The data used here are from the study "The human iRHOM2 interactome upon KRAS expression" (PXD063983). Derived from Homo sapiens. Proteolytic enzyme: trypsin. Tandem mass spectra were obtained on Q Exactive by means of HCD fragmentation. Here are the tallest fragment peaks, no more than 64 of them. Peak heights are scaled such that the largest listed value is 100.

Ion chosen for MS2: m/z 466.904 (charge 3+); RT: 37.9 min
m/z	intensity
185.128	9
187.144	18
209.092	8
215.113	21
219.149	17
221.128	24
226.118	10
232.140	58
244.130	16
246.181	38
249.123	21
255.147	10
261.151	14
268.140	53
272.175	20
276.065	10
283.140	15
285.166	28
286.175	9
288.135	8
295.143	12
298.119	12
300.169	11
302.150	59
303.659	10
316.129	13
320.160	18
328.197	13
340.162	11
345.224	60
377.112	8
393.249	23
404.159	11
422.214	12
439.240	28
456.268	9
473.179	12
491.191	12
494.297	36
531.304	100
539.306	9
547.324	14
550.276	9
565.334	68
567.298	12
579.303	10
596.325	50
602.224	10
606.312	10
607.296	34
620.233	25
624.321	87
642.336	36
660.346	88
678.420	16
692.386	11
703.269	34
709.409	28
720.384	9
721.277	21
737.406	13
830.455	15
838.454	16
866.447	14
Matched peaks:
  246.181 y2
  393.249 y3
  494.297 y4
  565.334 y5
  678.420 y6
  244.130 b2
  404.159 b3
  491.191 b4
  620.233 b5
  721.277 b6
  547.324 y5-H2O
  226.118 b2-H2O
  473.179 b4-H2O
  602.224 b5-H2O
  703.269 b6-H2O
  286.175 internal TLA
  302.150 internal ATF-H2O
  320.160 internal ATF
  377.112 internal C[Carbamidomethyl]SE
Suggested sequence: KDC[Carbamidomethyl]SETLATFVK (high)
Formula: C60H99N15O21S
Calculated monoisotopic mass: 1397.6861 Da
From protein: Inactive rhomboid protein 2 (RHBDF2, Q6PJF5)
Protein positions: 514-525
Measured neutral mass: 1397.690 Da
Order taken from the database: K1-D2, V11-K12